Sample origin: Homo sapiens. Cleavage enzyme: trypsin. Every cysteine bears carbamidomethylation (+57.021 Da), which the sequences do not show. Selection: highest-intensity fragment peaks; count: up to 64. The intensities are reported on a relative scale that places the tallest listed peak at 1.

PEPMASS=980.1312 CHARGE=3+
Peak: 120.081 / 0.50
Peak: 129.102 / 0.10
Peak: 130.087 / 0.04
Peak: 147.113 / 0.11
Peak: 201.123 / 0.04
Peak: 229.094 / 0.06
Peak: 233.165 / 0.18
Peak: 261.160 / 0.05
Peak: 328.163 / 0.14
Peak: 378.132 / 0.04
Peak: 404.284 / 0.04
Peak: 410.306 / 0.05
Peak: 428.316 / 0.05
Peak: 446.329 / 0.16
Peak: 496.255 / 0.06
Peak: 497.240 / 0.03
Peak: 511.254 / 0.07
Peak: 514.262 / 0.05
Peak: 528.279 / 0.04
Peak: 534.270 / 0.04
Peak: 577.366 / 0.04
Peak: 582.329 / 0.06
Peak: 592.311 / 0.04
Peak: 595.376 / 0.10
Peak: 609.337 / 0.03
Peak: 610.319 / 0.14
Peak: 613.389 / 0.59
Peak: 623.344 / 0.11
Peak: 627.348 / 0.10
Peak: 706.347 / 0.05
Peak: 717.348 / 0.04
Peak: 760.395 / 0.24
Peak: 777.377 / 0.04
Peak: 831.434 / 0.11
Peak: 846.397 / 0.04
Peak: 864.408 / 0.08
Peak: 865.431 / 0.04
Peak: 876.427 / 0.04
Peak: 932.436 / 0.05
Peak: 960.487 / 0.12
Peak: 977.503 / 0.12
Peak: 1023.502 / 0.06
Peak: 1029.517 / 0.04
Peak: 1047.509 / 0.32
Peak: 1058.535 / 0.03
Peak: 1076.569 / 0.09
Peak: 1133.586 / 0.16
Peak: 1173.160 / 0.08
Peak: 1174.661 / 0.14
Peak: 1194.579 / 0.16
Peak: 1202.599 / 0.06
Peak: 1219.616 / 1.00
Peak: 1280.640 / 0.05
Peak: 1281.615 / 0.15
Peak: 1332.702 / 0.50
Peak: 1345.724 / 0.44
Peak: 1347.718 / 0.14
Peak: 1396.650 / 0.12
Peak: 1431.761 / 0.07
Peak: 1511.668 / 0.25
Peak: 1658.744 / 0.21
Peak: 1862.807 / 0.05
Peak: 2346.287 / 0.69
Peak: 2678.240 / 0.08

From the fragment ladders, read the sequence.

The precursor has m/z 980.1312 and charge 3+, which gives a neutral mass of 2937.372 Da.

Reading the y ions from the C-terminus, with water plus a proton (19.018) as the start:
y1 147.113: +128.095 = K
y ion 623.344: +476.231 = a stretch that the mass alone does not identify
y ion 760.395: +137.051 = H
y ion 831.434: +71.039 = A
y ion 960.487: +129.053 = E
y ion 1047.509: +87.022 = S
y ion 1194.579: +147.070 = F
y ion 1281.615: +87.036 = S
y ion 1396.650: +115.035 = D
y ion 1511.668: +115.018 = D
y ion 1658.744: +147.076 = F
y ion 2678.240: +1019.496 = a stretch that the mass alone does not identify
Whole peptide (MH+) minus the last y ion: 260.14 = a gap consistent with F + L/I, or L/I + M(+15.99)

The b series goes from the N-terminus, and its starting value is a proton (1.007):
b2 261.160: +260.153 = a gap consistent with F + L/I
b ion 706.347: +445.187 = a stretch that the mass alone does not identify
b ion 777.377: +71.030 = A
b ion 864.408: +87.031 = S
b ion 977.503: +113.095 = L/I
b ion 1076.569: +99.066 = V
b ion 1133.586: +57.017 = G
b ion 1280.640: +147.054 = F

Sequence with mass gaps: [260.153 Da][445.187 Da]ASLVGFFDDSFSEAH[476.231 Da]K. I and L are not distinguished.

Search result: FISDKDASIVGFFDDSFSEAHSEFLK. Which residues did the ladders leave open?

260.153 Da is FI, whose residues add up to 260.152.
445.187 Da is SDKD, whose residues add up to 445.181.
476.231 Da is SEFL, whose residues add up to 476.227.
Peptide mass: 2937.371 Da (calculated).

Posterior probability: 99%
Identified fragments:
147.113: y1
623.344: y5
760.395: y6
831.434: y7
960.487: y8
1047.509: y9
1194.579: y10
1281.615: y11
1396.650: y12
1511.668: y13
1658.744: y14
1862.807: y16
2678.240: y24
261.160: b2
706.347: b6
777.377: b7
864.408: b8
977.503: b9
1076.569: b10
1133.586: b11
1280.640: b12
129.102: y1-H2O
130.087: y1-NH3
1029.517: y9-H2O
846.397: b8-H2O
1058.535: b10-H2O
233.165: a2
378.132: internal FDD
120.081: immonium F
Another precursor seems to contribute: ISVNNVLPVFDNLMQQK (2+, m/z 980.02): b2 201.123, b5 528.279, y4 534.270, b6 627.348, y7 876.427, y8 1023.502, y10 1219.616, y11 1332.702, y12 1431.761